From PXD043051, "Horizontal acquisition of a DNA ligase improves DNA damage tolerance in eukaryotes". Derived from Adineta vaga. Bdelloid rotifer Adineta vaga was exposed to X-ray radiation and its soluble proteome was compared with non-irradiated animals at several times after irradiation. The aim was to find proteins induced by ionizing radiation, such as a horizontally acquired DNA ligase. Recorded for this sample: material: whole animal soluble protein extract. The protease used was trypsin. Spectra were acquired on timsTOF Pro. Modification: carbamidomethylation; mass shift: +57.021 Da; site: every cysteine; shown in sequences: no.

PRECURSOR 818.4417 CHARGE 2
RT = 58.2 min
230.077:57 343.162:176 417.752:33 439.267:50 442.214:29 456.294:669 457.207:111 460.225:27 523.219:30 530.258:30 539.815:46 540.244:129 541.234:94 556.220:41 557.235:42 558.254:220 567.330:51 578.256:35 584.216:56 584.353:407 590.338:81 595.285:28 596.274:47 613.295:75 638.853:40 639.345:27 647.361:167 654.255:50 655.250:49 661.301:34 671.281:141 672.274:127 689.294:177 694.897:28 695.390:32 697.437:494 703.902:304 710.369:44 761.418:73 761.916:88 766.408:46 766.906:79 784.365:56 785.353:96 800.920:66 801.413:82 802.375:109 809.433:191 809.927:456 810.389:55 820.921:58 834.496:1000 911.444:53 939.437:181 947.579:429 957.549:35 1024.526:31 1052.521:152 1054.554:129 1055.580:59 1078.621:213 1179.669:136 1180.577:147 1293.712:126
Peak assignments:
| m/z | ion |
|---|---|
| 456.294 | y4 |
| 584.353 | y5 |
| 697.437 | y6 |
| 834.496 | y7 |
| 417.752 | y7^2 |
| 947.579 | y8 |
| 1078.621 | y9 |
| 539.815 | y9^2 |
| 1179.669 | y10 |
| 590.338 | y10^2 |
| 1293.712 | y11 |
| 647.361 | y11^2 |
| 703.902 | y12^2 |
| 761.418 | y13^2 |
| 230.077 | b2 |
| 343.162 | b3 |
| 457.207 | b4 |
| 558.254 | b5 |
| 689.294 | b6 |
| 802.375 | b7 |
| 939.437 | b8 |
| 1052.521 | b9 |
| 1180.577 | b10 |
| 439.267 | y4-17 |
| 567.330 | y5-17 |
| 694.897 | y12-18^2 |
| 695.390 | y12-17^2 |
| 540.244 | b5-18 |
| 671.281 | b6-18 |
| 672.274 | b6-17 |
| 784.365 | b7-18 |
| 785.353 | b7-17 |
| 530.258 | a5 |
| 661.301 | a6 |
| 911.444 | a8 |
| 1024.526 | a9 |
| 809.433 | parent-18^2 |
| 809.927 | parent-17^2 |
| 460.225 | internal-LNTM |
| 761.916 | y13^2 13C |
Best candidate: NDLNTMIHLQPAIR
Conf.: very high
Modifications: none
Theoretical neutral mass: 1634.8563 Da
Mass error: +7.7 ppm
Bonds covered: 10 of 13
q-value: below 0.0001
Observed mass: 1634.869 Da
Residues the ladder does not order: P11-R14